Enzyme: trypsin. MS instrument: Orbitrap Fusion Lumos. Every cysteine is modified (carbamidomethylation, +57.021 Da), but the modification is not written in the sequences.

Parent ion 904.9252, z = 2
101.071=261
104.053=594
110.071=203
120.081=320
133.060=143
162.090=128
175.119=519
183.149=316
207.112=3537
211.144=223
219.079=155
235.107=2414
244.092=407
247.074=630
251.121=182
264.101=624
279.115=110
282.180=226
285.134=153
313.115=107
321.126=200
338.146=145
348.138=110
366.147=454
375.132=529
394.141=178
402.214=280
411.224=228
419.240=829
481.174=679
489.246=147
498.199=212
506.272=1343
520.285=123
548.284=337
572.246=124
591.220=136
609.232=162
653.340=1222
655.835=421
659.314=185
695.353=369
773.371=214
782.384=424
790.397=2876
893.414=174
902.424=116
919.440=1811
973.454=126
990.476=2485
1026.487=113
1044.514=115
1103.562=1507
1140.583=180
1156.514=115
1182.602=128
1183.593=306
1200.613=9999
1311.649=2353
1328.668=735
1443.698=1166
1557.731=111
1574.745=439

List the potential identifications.
1. SFMDQPLAEHFSPFR | very strong

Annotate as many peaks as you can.
- imm(Q), 101.071
- imm(M), 104.053
- imm(H), 110.071
- imm(F), 120.081
- y1, 175.119
- internal PL-CO, 183.149
- a2, 207.112
- internal PL, 211.144
- internal MD-CO, 219.079
- b2, 235.107
- internal DQ, 244.092
- internal MD, 247.074
- internal FM-CO, 251.121
- internal FM, 279.115
- internal PLA, 282.180
- internal HF, 285.134
- internal AEH, 338.146
- b3-H2O, 348.138
- b3, 366.147
- internal MDQ, 375.132
- internal FMD, 394.141
- y3-NH3, 402.214
- internal PLAE, 411.224
- y3, 419.240
- b4, 481.174
- y4-NH3, 489.246
- y4, 506.272
- internal PLAEH, 548.284
- b5-H2O, 591.220
- b5, 609.232
- y5, 653.340
- y11-H2O^2+, 655.835
- internal PLAEHF, 695.353
- y6-NH3, 773.371
- y6, 790.397
- y7, 919.440
- y8-NH3, 973.454
- y8, 990.476
- y9, 1103.562
- b10, 1156.514
- y10-H2O, 1182.602
- y10-NH3, 1183.593
- y10, 1200.613
- y11-NH3, 1311.649
- y11, 1328.668
- y12, 1443.698
- y13, 1574.745

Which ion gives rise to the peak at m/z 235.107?
m/z: 235.107 | Ion: b2 | Description: the first 2 residues (SF), charge 1+

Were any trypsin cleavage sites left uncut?
It has none.

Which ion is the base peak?
m/z 1200.613: y10, the last 10 residues (PLAEHFSPFR), charge 1+.